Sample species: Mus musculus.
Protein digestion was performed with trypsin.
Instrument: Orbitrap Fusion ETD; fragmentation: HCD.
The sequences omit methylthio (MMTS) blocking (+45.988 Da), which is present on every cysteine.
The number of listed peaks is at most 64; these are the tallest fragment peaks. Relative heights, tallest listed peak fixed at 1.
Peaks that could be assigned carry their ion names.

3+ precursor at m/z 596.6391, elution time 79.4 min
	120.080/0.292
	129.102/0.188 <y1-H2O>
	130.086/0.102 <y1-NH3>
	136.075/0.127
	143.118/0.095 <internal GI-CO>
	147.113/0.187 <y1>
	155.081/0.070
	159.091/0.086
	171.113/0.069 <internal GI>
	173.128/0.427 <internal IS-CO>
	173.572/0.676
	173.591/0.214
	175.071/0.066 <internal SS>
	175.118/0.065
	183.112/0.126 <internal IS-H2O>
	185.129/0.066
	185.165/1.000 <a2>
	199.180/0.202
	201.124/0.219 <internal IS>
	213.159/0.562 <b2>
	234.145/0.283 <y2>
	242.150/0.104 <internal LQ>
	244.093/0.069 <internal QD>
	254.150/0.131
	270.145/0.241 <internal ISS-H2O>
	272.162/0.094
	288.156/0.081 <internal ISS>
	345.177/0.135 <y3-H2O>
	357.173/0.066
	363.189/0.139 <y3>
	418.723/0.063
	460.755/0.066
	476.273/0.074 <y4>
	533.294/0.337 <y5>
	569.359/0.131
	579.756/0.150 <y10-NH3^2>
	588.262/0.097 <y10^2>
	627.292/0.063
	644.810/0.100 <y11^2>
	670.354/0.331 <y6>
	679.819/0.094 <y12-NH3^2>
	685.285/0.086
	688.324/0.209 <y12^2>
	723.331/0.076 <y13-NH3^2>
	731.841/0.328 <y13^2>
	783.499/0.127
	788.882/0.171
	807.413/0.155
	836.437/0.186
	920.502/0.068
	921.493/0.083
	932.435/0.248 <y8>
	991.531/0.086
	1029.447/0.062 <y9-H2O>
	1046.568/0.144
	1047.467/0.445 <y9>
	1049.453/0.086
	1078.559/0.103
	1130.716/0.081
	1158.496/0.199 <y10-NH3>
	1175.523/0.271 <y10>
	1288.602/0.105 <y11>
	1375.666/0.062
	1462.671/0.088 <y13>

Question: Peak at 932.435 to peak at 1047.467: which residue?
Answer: Between the peaks lies a gap of 115.032, matching aspartate (D), for which the residue mass is 115.027.

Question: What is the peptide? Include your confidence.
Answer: VLISSLQDCLHGIESK
Confidence in the match: 99%

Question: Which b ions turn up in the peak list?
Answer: b2.

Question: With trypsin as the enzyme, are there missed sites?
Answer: It has none.